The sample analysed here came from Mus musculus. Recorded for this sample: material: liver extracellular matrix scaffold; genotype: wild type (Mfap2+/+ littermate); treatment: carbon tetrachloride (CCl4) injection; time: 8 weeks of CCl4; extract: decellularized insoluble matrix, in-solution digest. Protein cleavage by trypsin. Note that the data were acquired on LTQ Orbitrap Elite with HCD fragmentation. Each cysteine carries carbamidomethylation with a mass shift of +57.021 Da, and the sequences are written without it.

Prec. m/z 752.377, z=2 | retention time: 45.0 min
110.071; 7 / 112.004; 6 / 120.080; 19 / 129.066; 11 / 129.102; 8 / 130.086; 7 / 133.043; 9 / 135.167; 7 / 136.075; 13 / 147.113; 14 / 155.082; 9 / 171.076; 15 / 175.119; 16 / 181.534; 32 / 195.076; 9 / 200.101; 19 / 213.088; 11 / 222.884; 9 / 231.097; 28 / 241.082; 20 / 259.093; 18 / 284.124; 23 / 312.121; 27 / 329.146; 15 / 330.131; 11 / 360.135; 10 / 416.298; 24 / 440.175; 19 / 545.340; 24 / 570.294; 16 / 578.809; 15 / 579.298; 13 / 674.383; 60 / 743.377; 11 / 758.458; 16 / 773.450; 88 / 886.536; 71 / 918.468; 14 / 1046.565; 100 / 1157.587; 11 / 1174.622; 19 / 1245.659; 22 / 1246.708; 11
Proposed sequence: EEAQCLVEELRK
Match confidence: very high
Modifications: only the fixed ones; Elemental formula: C62H106N18O23S; Explained intensity: 73%; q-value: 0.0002; Precursor neutral mass: 1502.739 Da; Residues whose order the peaks leave open: L10-R11
Fragment annotation:
129.102	y1-H2O+
130.086	y1-NH3+
133.043	C(cam) immonium
147.113	y1+
200.101	AQ internal
231.097	a2+
241.082	b2-H2O+
259.093	b2+
312.121	b3-H2O+
329.146	EAQ internal
330.131	b3+
360.135	AQC internal
416.298	y3+
440.175	b4-H2O+
545.340	y4+
578.809	y9-H2O++
579.298	y9-NH3++
674.383	y5+
743.377	prec-H2O++
773.450	y6+
886.536	y7+
1046.565	y8+
1157.587	y9-NH3+
1174.622	y9+
1245.659	y10+